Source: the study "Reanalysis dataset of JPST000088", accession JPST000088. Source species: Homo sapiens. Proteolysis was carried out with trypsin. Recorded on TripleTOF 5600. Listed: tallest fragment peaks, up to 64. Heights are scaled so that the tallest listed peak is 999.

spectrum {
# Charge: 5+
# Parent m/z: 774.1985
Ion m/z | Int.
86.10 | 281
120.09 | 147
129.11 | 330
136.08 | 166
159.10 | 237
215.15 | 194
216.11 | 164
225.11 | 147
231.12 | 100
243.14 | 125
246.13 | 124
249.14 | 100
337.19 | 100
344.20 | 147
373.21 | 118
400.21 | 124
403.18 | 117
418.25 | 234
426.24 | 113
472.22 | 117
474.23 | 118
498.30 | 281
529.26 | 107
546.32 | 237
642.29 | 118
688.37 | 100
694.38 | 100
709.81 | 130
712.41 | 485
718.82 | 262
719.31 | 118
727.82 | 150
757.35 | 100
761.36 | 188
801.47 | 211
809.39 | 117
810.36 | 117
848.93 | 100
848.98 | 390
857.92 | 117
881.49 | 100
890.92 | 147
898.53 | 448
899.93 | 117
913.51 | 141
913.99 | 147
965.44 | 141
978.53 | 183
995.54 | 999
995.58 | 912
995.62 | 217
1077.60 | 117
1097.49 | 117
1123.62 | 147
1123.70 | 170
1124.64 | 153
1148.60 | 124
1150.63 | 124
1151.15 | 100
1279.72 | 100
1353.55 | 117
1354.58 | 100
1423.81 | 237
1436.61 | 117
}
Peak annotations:
- 801.47: y8
- 898.53: y9 +P
- 995.58: y10 +P
- 1279.72: y13 +GVK
- 1423.81: y15 +GS
- 712.41: y15^2+
- 1150.63: y22^2+
- 472.22: b5
- 809.39: b8 +IHS
- 727.82: b14^2+
- 529.26: y5-NH3
- 881.49: y9-NH3
- 978.53: y10-NH3
- 1436.61: b14-H2O
- 718.82: b14-H2O^2+
- 719.31: b14-NH3^2+
- 337.19: internal PPAA
Putative peptide: TNAANIHSGDDWATLFTLLEC[Carbamidomethyl]IGSGVKPPAALQATAR [0.90]
Theoretical neutral mass: 3865.9421 Da
Error: +3.6 ppm
Bond coverage: 9 of 36
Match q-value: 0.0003
Protein: Golgi-specific brefeldin A-resistance guanine nucleotide exchange factor 1 (GBF1, Q92538)
Measured neutral mass: 3865.956 Da